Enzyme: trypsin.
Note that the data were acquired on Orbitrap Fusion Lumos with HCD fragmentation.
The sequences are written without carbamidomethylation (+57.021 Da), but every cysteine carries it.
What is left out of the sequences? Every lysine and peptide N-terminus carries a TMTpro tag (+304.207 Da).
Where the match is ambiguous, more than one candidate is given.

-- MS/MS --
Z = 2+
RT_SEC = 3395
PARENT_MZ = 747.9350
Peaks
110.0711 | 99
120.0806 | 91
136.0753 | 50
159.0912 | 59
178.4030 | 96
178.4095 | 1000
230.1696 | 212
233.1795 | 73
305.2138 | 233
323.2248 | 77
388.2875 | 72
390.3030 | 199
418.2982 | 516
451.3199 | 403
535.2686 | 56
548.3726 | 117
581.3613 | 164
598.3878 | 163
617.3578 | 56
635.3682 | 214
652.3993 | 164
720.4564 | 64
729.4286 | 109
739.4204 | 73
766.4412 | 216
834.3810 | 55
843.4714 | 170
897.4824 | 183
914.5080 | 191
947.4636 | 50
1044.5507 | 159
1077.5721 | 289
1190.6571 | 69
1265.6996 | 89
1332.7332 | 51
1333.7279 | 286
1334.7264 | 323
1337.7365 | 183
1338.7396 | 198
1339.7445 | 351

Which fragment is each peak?
- y1 +K, 451.3199
- y2 +F, 598.3878
- y3 +M, 729.4286
- y4 +N, 843.4714
- y5 +A, 914.5080
- y6 +Y, 1077.5721
- b1 +I, 418.2982
- b2 +Y, 581.3613
- b3 +A, 652.3993
- b4 +N, 766.4412
- b5 +M, 897.4824
- b6 +F, 1044.5507
- a1, 390.3030
- precursor-NH3^2+, 739.4204
- imm(F), 120.0806
- imm(Y), 136.0753
- intact tag, 305.2138

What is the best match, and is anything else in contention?
IYANMFK
Assignment confidence: 0.99

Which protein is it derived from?
Peptidyl-prolyl cis-trans isomerase FKBP5 (FKBP5, Q13451), residues 408 to 414.

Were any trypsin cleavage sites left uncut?
There are none.

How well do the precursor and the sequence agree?
Computed m/z 747.9354, giving -0.5 ppm error.

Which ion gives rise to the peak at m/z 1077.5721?
The peak at m/z 1077.5721 belongs to y6, i.e. the last 6 residues (YANMFK), charge 1+.